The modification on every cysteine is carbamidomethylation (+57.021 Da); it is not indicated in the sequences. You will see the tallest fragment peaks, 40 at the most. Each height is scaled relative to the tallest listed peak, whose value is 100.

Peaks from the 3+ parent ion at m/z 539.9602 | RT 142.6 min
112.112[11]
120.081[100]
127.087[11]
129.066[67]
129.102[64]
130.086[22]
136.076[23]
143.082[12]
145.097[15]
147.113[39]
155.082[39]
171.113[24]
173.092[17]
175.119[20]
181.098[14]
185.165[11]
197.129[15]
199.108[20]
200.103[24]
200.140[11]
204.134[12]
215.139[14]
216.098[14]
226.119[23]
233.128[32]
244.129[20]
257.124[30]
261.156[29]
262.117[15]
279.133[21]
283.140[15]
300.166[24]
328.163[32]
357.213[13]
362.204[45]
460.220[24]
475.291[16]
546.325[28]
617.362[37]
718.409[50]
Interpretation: GAAGAPTFNITAAITNK
Estimated confidence: 99%
PTMs: none; Chemical formula: C71H116N20O23; Mass error: +4.0 ppm; Share of listed intensity explained: 79%; Bond coverage: 11 of 16; Residues the ladder does not order: G1-A2, P6-I10
Peak assignments: 120.081 = immonium F; 129.066 = b2; 129.102 = y1-H2O; 718.409 = y7; 362.204 = y3; 147.113 = y1; 617.362 = y6; 328.163 = b5; 257.124 = b4; 261.156 = y2; 546.325 = y5; 300.166 = a5; 171.113 = internal-PT-CO; 460.220 = internal-PTFN; 200.103 = b3; 226.119 = internal-GAP; 130.086 = y1-NH3; 199.108 = internal-PT; 244.129 = y2-NH3; 173.092 = y3-NH3 2+; 475.291 = y4; 197.129 = internal-IT-H2O; 262.117 = internal-FN; 215.139 = internal-IT; 181.098 = internal-PT-H2O; 216.098 = internal-TN; 357.213 = internal-ITAA; 143.082 = internal-AA

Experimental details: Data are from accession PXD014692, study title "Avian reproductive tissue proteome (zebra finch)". Sample: Taeniopygia guttata. Sample details: run type: fraction series; extract: RIPA buffer protein extract, SDS-PAGE in-gel tryptic digest. The proteins were cleaved with trypsin. Which instrument and fragmentation? Q Exactive and HCD.